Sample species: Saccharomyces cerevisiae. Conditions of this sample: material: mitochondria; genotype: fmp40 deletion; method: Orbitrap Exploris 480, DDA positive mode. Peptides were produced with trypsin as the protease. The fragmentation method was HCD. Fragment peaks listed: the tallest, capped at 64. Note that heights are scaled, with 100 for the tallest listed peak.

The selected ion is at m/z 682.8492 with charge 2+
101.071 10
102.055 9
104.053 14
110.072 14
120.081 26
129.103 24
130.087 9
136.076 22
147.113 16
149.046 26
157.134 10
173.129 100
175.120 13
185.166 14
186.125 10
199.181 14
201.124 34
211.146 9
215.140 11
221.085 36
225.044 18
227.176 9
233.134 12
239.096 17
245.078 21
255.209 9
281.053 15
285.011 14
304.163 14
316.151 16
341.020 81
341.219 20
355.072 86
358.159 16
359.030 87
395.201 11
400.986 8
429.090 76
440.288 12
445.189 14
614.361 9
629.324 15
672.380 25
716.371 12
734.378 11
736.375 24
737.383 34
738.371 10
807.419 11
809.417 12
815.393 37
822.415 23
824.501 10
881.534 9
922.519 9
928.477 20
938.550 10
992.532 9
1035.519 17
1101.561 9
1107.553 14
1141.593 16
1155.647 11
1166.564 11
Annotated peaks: 102.055 Imm-E, 104.053 Imm-M, 129.103 y1-H2O, 130.087 y1-NH3, 147.113 y1, 173.129 a2, 201.124 b2, 316.151 b3, 395.201 y3, 445.189 b4, 629.324 b6, 672.380 y6-CH4SO, 736.375 y6, 807.419 y7
Leading candidate: SLDELAPLMM[Oxidation]TK (probable); else SLDELAPLM[Oxidation]MTK (unlikely)
Molecular formula: C58H101N13O20S2
Calculated monoisotopic mass: 1363.6727 Da
Precursor mass error: +8.1 ppm
Share of listed intensity explained: 24%
Bond coverage: 7 of 11
Protein's organism: Saccharomyces cerevisiae
Precursor neutral mass: 1363.684 Da